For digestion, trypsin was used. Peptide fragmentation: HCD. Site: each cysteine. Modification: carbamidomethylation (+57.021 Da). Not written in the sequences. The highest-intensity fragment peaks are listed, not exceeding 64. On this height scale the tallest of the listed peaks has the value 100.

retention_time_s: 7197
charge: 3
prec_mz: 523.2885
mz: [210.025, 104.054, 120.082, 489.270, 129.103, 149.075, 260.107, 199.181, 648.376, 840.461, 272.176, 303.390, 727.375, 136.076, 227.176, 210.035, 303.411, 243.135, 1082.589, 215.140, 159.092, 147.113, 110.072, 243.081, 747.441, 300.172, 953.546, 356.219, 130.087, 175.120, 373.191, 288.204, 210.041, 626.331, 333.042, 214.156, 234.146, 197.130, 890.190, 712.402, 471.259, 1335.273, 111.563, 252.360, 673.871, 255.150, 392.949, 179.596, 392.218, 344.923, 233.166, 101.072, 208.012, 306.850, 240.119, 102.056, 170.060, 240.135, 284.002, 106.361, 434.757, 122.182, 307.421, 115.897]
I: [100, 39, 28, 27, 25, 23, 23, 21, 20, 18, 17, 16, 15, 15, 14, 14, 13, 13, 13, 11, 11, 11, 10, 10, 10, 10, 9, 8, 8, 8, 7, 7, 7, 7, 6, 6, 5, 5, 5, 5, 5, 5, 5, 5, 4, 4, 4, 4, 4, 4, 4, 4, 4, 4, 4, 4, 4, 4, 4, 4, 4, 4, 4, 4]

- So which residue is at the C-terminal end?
  K (lysine).

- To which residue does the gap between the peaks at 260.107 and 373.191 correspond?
  The separation is 113.084, consistent with leucine or isoleucine (L/I) at residue mass 113.084.

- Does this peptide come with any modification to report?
  No reportable modification.

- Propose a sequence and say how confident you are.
  MQLLEIITHPGTSK
Estimated probability: 90%
Not ruled out: none close

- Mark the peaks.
  101.072 immonium Q | 102.056 immonium E | 104.054 immonium M | 110.072 immonium H | 129.103 y(1)-18 | 130.087 y(1)-17 | 147.113 y(1) | 234.146 y(2) | 243.081 b(2)-17 | 260.107 b(2) | 356.219 internal-LLE | 373.191 b(3) | 392.218 y(4) | 471.259 y(5)-18 | 489.270 y(5) | 626.331 y(6) | 727.375 y(7) | 840.461 y(8) | 953.546 y(9) | 1082.589 y(10)